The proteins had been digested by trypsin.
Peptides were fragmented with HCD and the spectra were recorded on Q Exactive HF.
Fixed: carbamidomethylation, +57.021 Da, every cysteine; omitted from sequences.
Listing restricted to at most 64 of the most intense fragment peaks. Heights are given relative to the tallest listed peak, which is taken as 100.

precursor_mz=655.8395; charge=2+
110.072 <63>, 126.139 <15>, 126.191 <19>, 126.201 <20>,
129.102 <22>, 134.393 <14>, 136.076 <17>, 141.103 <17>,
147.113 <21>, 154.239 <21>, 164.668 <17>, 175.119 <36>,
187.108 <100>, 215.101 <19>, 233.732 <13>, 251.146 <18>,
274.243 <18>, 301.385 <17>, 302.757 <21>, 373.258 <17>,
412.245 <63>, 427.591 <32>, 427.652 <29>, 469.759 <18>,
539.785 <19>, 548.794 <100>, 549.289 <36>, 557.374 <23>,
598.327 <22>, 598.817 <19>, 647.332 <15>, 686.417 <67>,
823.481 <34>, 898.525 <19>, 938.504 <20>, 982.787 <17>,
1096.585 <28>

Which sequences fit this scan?
  DVGTDHEAIVVR (confidence 0.99)

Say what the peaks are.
[(548.794, "y10++"), (187.108, "a2+"), (686.417, "y6+"), (412.245, "y7++"), (110.072, "imm. H"), (175.119, "y1+"), (823.481, "y7+"), (1096.585, "y10+"), (557.374, "y5+"), (598.327, "y11++"), (938.504, "y8+"), (539.785, "y10-H2O++"), (215.101, "b2+"), (469.759, "y8++"), (373.258, "y3+"), (647.332, "prec-NH3++")]

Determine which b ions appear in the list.
b2.

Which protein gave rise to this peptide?
LP05231p (Lcp65Ad, Q8IGZ8), residues 81 to 92.

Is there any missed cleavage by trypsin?
There are none.